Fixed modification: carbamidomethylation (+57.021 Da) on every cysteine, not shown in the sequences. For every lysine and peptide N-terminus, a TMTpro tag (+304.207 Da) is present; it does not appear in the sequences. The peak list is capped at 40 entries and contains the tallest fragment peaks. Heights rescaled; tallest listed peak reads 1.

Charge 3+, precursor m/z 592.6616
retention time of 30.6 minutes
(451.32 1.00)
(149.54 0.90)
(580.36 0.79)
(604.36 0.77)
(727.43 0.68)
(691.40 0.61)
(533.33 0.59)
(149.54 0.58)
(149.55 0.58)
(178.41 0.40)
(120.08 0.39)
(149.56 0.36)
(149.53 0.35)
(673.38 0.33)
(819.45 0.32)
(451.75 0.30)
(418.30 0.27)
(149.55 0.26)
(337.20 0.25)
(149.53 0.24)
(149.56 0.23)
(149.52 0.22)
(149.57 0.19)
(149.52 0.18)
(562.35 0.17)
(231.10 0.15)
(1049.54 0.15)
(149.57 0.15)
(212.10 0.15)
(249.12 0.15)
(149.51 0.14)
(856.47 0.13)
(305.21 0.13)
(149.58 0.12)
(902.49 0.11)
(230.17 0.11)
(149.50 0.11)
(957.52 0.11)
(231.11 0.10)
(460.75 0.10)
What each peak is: 451.32 = y1; 580.36 = y2; 727.43 = y3; 856.47 = y4; 957.52 = y5; 418.30 = b1; 533.33 = b2; 604.36 = b3; 691.40 = b4; 819.45 = b5; 1049.54 = b7; 562.35 = y2-H2O; 673.38 = b4-H2O; 902.49 = b6-H2O; 231.10 = internal-TE; 120.08 = immonium F; 305.21 = cleaved tag
Suggested sequence: IDASQTEFEK (confident, 99%)
PTMs: only the fixed ones; Formula: C66[13C]14H128N14[15N]4O26; Monoisotopic mass: 1774.9598 Da; Precursor error: +1.8 ppm; Explained intensity: 52%; Protein match: Protein transport protein Sec31A (SEC31A, O94979); Protein positions: 462-471; Taxon: Homo sapiens; Precursor neutral mass: 1774.963 Da

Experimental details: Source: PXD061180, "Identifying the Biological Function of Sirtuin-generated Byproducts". The sample derives from Homo sapiens. The protease here was trypsin. Fragment spectra were generated by HCD and measured on Orbitrap Fusion Lumos.